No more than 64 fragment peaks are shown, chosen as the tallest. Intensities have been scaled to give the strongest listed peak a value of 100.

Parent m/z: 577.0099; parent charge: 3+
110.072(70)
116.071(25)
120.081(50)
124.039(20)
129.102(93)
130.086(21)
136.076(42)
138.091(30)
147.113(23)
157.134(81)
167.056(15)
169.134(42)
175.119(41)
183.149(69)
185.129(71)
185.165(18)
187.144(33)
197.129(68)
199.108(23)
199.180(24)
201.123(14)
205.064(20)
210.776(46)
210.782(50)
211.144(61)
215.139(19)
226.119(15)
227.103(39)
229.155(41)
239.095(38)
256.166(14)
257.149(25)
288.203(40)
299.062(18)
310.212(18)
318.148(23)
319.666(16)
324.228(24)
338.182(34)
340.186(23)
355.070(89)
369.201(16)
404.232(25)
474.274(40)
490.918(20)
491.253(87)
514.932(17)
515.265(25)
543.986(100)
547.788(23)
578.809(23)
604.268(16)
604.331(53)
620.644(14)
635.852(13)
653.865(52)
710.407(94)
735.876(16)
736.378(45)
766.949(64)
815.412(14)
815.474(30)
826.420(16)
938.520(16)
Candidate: VPIIVLTADRPHELR
Assignment confidence: 99%
Precursor error: +1.9 ppm
Backbone bonds with an ion: 9 of 14
Protein match: 2-succinyl-5-enolpyruvyl-6-hydroxy-3-cyclohexene-1-carboxylate synthase (menD, P23970)
Residues: 97-111
Protein's organism: Bacillus subtilis
Precursor neutral mass: 1728.008 Da
Stretches of unproven order: T7-D9, R10-E13
Labelled peaks:
imm H	110.072
a2	169.134
y1	175.119
b2	197.129
y2	288.203
b3	310.212
internal-PII	324.228
y6^2	404.232
y14^3	543.986
y9^2	547.788
y10^2	604.331
y11^2	653.865
y12^2	710.407
y13^2	766.949
y14^2	815.474

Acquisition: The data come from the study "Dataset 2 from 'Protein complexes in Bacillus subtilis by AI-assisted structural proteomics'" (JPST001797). The sample was obtained from Bacillus subtilis subsp. subtilis str. 168. Experimental condition: strain: 168; material: cell debris (insoluble fraction); treatment: in-cell crosslinking with DSSO; fraction: SCX 14. Proteins were proteolysed with trypsin. Recorded on Q Exactive HF.